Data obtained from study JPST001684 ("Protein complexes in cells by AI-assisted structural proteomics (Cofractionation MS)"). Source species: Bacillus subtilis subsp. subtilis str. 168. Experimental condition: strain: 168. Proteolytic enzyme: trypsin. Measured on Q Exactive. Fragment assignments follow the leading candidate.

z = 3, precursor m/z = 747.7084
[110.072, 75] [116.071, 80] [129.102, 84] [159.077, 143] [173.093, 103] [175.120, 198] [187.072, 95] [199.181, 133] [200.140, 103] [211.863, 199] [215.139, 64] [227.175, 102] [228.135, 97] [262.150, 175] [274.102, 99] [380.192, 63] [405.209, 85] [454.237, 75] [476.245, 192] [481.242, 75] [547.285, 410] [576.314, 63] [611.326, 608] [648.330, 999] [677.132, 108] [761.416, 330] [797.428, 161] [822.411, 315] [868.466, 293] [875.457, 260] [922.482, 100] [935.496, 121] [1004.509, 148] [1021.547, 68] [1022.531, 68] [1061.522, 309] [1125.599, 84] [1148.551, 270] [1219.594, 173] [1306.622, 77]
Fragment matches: 110.07 (immonium H), 159.08 (int. SA), 173.09 (int. TA), 175.12 (y1), 187.07 (int. GE), 200.14 (int. IN-CO), 215.14 (a2), 228.14 (int. IN), 262.15 (y2), 274.10 (int. SGE), 380.19 (b3), 405.21 (y3), 476.25 (y4), 481.24 (b4), 547.29 (y5), 576.31 (b5-H2O), 648.33 (y6), 761.42 (y7), 822.41 (b7), 875.46 (y8), 935.50 (b8), 1004.51 (y9), 1022.53 (b9), 1061.52 (y10), 1148.55 (y11), 1219.59 (y12), 1306.62 (y13)
Top candidate: LEHTINNLSASGENLTAAE[+14.0157]SR
Est. probability: 0.90
Modified residues: methylation on E19
Molecular formula: C92H153N29O36
Explained intensity: 71%
Bonds covered: 16 of 20
Source protein: Flagellin (hag, P02968)
Position in protein: 242-262
Species: Bacillus subtilis
Observed mass: 2240.103 Da
Residues whose order the peaks leave open: L1-H3, I5-N7